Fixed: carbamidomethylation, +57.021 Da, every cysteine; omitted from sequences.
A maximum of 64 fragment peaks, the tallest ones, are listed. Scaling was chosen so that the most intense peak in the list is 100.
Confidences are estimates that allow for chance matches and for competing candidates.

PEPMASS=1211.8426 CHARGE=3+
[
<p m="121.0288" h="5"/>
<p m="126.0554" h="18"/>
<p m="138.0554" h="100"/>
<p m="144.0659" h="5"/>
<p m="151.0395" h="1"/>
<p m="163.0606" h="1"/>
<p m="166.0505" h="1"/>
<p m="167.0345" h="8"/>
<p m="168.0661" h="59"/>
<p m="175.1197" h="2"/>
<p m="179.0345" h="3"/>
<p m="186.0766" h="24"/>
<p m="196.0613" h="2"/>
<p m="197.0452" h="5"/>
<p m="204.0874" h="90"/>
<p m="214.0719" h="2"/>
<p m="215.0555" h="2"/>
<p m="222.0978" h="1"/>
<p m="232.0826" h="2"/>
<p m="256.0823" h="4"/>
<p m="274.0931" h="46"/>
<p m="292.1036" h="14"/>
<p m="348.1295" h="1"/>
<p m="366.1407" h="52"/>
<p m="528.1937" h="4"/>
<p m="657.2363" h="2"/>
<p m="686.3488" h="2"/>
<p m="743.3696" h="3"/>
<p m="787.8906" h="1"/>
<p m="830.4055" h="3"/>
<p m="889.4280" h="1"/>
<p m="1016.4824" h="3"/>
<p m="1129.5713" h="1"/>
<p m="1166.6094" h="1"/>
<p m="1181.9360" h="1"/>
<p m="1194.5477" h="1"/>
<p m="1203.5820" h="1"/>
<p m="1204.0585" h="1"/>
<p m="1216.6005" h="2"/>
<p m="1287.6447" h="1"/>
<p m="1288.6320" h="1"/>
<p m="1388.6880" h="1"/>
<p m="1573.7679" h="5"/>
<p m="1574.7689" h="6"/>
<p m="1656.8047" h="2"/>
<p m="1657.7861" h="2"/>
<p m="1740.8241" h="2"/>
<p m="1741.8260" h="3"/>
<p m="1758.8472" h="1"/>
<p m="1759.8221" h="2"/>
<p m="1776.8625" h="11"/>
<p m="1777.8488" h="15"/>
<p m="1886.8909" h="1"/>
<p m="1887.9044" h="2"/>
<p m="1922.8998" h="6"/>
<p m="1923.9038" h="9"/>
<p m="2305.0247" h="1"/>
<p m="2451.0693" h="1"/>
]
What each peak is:
- 175.1197: y1
- 686.3488: y6
- 743.3696: y7
- 830.4055: y8
- 1016.4824: y9
- 1129.5713: y10
- 1216.6005: y11
- 1287.6447: y12
- 1388.6880: y13
- 138.0554: ox HexNAc fragment
- 144.0659: ox HexNAc fragment
- 168.0661: ox HexNAc-2H2O
- 186.0766: ox HexNAc-H2O
- 204.0874: ox HexNAc
- 274.0931: ox NeuAc-H2O
- 292.1036: ox NeuAc
- 366.1407: ox HexHexNAc
- 528.1937: ox Hex2HexNAc
- 657.2363: ox HexHexNAcNeuAc
- 1573.7679: Y0
- 1776.8625: Y1
- 1922.8998: Y1+Fuc
- 1574.7689: Y0 iso1
- 1923.9038: Y1+Fuc iso1
Putative peptide: N(HexNAc4Hex5Fuc1NeuAc1)ATASLWSGPGLEDR
How sure: 90%
Runners-up: none in contention
Modified residues: an N-glycan of composition HexNAc4Hex5Fuc1NeuAc1 on N1 | Elemental formula: C146H233N25O81 | Theoretical neutral mass: 3632.4882 Da | Matched intensity: 82% | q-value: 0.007 | Observed mass: 3632.506 Da

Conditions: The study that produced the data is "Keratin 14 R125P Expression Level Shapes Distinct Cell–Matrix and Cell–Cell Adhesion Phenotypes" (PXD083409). Source organism: Homo sapiens. Cells grown 72 h, crosslinked with DTBP, lysed in RIPA, cell bodies washed off, adhesion complexes scraped, acetone-precipitated, in-gel trypsin digested; nanoLC-MS/MS (UltiMate 3000, Q Exactive HF, 60 min gradient), Mascot/Scaffold spectral counting. Sample conditions: material: integrin adhesion complexes from keratinocytes; time: 72 h culture; extract: DTBP-crosslinked integrin adhesion complex isolation, in-gel trypsin digestion. The sample was digested using trypsin. Instrument of acquisition: Q Exactive HF.